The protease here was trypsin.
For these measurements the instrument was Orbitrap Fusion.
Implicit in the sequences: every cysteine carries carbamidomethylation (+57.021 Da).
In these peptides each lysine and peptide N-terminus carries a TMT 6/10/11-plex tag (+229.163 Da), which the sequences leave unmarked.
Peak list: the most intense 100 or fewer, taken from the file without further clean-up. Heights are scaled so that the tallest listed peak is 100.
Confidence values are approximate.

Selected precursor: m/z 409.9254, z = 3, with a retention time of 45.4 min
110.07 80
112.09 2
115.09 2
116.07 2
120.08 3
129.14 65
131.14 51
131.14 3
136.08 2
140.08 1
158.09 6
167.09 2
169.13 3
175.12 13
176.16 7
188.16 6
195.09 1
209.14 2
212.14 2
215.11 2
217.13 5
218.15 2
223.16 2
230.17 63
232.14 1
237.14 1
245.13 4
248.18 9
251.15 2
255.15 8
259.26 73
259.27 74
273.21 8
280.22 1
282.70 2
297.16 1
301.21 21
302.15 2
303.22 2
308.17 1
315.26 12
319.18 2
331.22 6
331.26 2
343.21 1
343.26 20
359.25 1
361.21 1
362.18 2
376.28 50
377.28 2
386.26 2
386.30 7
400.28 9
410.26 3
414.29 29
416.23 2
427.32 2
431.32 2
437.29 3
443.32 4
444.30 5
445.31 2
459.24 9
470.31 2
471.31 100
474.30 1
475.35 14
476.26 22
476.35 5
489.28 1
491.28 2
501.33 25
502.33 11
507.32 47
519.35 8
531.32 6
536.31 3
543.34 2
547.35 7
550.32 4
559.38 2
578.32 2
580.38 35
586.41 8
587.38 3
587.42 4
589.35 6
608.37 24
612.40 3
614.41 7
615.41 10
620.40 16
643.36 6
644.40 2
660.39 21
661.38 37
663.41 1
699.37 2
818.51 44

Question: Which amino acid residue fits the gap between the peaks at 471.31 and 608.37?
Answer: Gap of 137.06 observed, consistent with residue mass 137.06 for histidine (H).

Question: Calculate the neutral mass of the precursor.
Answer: Take the m/z, subtract 1.00728, multiply what remains by 3, and you get 1226.754 Da.

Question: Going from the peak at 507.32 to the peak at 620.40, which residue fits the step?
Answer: The step is 113.08; leucine or isoleucine (L/I) has residue mass 113.08 and matches it.

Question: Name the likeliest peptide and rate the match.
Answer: ALGHLMK - 0.99

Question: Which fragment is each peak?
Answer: {"376.28": "y1", "507.32": "y2", "620.40": "y3", "301.21": "b1", "414.29": "b2", "471.31": "b3", "608.37": "b4", "359.25": "y1-NH3", "273.21": "a1", "386.30": "a2", "443.32": "a3", "580.38": "a4", "308.17": "internal-LGH", "110.07": "immonium H", "230.17": "intact tag", "129.14": "reporter", "131.14": "reporter", "131.14": "reporter", "377.28": "y1 isotope"}

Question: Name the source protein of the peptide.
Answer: Uncharacterized protein YitL (yitL, O06747), residues 277 to 283.